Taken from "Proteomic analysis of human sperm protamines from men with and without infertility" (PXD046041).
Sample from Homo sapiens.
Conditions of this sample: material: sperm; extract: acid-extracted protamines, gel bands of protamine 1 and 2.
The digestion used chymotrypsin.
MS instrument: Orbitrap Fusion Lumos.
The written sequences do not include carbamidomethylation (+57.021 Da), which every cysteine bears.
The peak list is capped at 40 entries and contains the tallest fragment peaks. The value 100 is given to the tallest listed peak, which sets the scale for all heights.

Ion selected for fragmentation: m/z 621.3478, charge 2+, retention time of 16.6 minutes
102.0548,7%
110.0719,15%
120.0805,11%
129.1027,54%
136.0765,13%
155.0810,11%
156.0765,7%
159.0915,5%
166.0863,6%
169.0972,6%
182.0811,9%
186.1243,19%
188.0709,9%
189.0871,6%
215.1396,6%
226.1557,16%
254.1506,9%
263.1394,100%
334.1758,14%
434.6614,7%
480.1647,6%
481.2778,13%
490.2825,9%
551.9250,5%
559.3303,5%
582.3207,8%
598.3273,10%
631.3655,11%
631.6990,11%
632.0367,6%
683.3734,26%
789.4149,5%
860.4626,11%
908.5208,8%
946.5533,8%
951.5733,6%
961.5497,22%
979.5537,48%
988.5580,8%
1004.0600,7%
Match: GPVKAETPKAPF, probability 0.99
Formula: C58H92N14O16; Calculated mass: 1240.6816 Da; Mass error: -0.4 ppm; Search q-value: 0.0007; Protein match: IQ domain-containing protein N (IQCN, Q9H0B3); Protein positions: 316-327; Neutral mass: 1240.681 Da
Peak identities: y2 = 263.1394, b10 = 979.5537, b7 = 683.3734, b10-H2O = 961.5497, a3 = 226.1557, y3 = 334.1758, b10-H2O²⁺ = 481.2778, b2 = 155.0810, Imm-F = 120.0805, y8 = 860.4626, b10²⁺ = 490.2825, b3 = 254.1506, b6 = 582.3207, b9 = 908.5208, y9 = 988.5580, Imm-E = 102.0548, internal AP = 169.0972, y1 = 166.0863, y7 = 789.4149, y5 = 559.3303